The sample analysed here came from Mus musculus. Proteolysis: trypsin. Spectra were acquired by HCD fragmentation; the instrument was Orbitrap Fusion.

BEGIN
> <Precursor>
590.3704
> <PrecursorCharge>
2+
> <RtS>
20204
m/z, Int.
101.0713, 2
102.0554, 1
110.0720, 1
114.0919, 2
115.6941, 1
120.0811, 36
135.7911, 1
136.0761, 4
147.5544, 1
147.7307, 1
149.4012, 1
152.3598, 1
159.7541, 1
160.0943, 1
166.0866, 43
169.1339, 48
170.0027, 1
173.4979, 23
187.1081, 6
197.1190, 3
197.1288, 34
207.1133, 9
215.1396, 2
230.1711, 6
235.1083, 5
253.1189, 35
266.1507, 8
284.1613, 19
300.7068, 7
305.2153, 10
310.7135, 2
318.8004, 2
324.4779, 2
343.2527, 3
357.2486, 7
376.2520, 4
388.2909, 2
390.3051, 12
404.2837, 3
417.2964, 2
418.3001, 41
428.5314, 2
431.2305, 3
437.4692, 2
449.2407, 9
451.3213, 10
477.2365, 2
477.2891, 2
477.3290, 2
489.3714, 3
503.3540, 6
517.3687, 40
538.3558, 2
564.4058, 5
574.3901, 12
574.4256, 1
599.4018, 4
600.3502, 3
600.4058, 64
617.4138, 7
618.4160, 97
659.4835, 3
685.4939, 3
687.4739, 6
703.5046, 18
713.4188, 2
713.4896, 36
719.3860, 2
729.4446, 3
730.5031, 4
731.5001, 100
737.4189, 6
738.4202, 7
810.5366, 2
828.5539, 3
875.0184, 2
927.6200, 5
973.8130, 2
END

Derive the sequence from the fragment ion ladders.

The uncharged mass of the precursor at m/z 590.3704 (2+) is 1178.726 Da.

y series, C-terminal residue first, counted from water plus a proton (19.018):
y1 166.0866: +147.0688 = F
y2 253.1189: +87.0323 = S
y4 449.2407: +196.1218 = a gap that could be P + V
Difference between MH+ and the last y ion: 730.49 = an unread stretch

b fragments, read from the N-terminus, starting with one proton (1.007):
b1 418.3001: +417.2928 = L/I with the terminal +304.21
b2 517.3687: +99.0686 = V
b3 618.4160: +101.0473 = T
b4 731.5001: +113.0841 = L/I
b5 828.5539: +97.0538 = P
b6 927.6200: +99.0661 = V
Gap between the last b ion and the whole peptide (MH+, less water): 234.10 = a gap that could be A + Y, or F + S, or H + P

The peptide comes out as [TMTpro]-LVTLPVSF, calculated mass 1178.724 Da. Note that the steps do not separate L from I.

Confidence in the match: firm
Marked peaks: immonium F (120.08), y(1) (166.09), PV-CO internal (169.13), VS internal (187.11), PV internal (197.13), TL internal (215.14), y(2)-H2O (235.11), y(2) (253.12), PVS-H2O internal (266.15), PVS internal (284.16), whole tag (305.22), a(1) (390.31), b(1) (418.30), y(4)-H2O (431.23), y(4) (449.24), a(2) (489.37), b(2) (517.37), b(3)-H2O (600.41), b(3) (618.42), a(4) (703.50), b(4)-H2O (713.49), b(4) (731.50), b(5)-H2O (810.54), b(5) (828.55), b(6) (927.62)